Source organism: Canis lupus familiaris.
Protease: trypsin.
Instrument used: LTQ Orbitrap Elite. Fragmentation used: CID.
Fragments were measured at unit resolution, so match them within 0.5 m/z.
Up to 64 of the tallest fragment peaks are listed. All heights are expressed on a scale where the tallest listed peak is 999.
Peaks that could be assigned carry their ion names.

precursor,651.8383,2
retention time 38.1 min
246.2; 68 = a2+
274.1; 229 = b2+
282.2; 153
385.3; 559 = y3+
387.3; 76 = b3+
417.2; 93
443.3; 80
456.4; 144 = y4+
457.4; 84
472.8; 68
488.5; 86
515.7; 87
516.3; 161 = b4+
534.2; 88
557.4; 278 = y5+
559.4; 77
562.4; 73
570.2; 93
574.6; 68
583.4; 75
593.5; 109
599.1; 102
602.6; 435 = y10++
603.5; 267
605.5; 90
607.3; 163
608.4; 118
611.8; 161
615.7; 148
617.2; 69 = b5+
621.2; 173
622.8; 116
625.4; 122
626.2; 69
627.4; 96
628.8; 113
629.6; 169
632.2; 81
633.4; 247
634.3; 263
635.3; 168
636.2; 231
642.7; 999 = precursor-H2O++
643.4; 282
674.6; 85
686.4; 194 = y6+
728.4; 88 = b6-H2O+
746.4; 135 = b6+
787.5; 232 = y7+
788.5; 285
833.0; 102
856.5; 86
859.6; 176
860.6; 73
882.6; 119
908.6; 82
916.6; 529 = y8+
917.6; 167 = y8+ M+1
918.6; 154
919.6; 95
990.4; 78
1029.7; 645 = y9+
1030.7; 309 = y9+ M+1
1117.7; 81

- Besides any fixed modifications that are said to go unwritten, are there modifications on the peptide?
  Yes; propionamide on C2.

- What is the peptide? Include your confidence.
  VC[Propionamide]IETETAPLR
Conf.: 90%

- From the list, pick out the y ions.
  y3, y4, y5, y6, y7, y8, y9 and y10.